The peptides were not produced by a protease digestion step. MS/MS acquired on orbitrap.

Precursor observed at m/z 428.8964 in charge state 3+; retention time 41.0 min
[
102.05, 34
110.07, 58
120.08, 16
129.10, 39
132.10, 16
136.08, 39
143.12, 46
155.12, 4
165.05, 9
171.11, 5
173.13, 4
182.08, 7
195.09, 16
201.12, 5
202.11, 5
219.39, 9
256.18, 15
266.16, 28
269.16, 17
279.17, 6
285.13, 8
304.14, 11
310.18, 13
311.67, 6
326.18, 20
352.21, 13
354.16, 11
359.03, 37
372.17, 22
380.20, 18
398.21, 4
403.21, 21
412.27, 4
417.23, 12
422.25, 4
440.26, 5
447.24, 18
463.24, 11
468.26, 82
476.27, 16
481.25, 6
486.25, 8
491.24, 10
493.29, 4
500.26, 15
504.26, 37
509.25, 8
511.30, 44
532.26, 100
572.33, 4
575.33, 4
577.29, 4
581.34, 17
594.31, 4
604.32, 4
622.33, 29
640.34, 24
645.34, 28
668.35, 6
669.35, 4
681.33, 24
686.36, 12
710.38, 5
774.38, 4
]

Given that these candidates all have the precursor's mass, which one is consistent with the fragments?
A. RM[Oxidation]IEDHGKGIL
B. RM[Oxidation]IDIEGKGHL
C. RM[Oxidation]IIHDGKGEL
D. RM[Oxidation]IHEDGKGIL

(B)

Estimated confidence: 99%
Explained peaks: 102.05 (Imm-E); 110.07 (Imm-H); 132.10 (y1); 269.16 (y2); 304.14 (b2); 311.67 (y6-H2O++); 326.18 (y3); 380.20 (internal GKGH); 417.23 (b3); 468.26 (b4-CH4SO); 500.26 (b9-NH3++); 504.26 (a4); 511.30 (y5); 532.26 (b4); 577.29 (b10++); 581.34 (b5-CH4SO); 622.33 (y6-H2O); 640.34 (y6); 645.34 (b5); 710.38 (b6-CH4SO); 774.38 (b6)